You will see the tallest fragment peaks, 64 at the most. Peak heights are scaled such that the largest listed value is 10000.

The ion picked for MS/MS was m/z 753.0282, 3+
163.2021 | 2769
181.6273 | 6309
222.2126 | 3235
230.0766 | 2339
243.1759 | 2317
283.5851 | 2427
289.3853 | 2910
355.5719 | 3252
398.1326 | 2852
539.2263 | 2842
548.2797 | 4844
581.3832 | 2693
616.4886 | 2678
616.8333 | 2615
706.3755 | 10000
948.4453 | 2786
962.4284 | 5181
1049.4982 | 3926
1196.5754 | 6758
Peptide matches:
  HEPALGQNDVFDLDPLSFDK [fairly high]
Formula: C101H149N25O34
Theoretical neutral mass: 2256.0699 Da
Share of listed intensity explained: 40%
Source protein: Exocyst complex component SEC15 (SEC15, P22224)
Species: Saccharomyces cerevisiae
Neutral mass: 2256.063 Da
Peak labels: int. ND at 230.0766; b5 at 548.2797; y6 at 706.3755; b9 at 962.4284; y10 at 1196.5754

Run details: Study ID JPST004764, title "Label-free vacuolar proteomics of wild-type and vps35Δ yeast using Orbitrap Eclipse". Biological source: Saccharomyces cerevisiae. The sample: strain: BY4741; material: isolated vacuoles; genotype: vps35 deletion; time: stationary phase. Protease: trypsin. Setup: Orbitrap Eclipse, HCD.